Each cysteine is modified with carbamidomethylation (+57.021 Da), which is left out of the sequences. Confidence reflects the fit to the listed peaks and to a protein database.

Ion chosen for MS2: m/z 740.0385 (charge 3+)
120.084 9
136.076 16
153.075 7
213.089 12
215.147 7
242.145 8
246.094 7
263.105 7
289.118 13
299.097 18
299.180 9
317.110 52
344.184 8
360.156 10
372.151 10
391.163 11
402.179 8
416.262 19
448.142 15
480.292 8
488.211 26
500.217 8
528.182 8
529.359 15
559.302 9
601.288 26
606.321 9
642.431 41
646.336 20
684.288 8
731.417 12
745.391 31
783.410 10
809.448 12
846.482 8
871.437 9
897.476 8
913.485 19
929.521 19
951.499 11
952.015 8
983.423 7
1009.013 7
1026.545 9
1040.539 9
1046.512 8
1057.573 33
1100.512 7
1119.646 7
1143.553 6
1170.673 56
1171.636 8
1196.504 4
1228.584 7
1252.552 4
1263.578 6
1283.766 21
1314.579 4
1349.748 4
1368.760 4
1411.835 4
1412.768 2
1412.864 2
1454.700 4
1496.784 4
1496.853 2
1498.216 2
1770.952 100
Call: DSNMPDFQILQAIVSHFQK [99%]
PTMs: none | Molecular formula: C99H152N26O30S | Theoretical neutral mass: 2217.0888 Da | Precursor mass error: +2.2 ppm | Explained intensity: 54% | Cleavages seen: 9 of 18 | Stretches of unproven order: D1-N3, P5-Q8, A12-I13, H16-K19
Matched peaks: 120.084 = F immonium | 213.089 = internal-PD | 289.118 = a3 | 299.097 = b3-H2O | 317.110 = b3 | 360.156 = internal-PDF | 391.163 = internal-DFQ | 448.142 = b4 | 488.211 = internal-PDFQ | 528.182 = b5-NH3 | 559.302 = y4 | 646.336 = y5 | 745.391 = y6 | 929.521 = y8 | 951.499 = y16(2+) | 1040.539 = y9-NH3 | 1057.573 = y9 | 1170.673 = y10 | 1283.766 = y11 | 1770.952 = y15

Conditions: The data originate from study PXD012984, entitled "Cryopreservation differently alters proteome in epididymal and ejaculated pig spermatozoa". This sample is of Sus scrofa domesticus origin. Experimental condition: material: spermatozoa. The proteins had been digested by trypsin. Note that the instrument was TripleTOF 5600.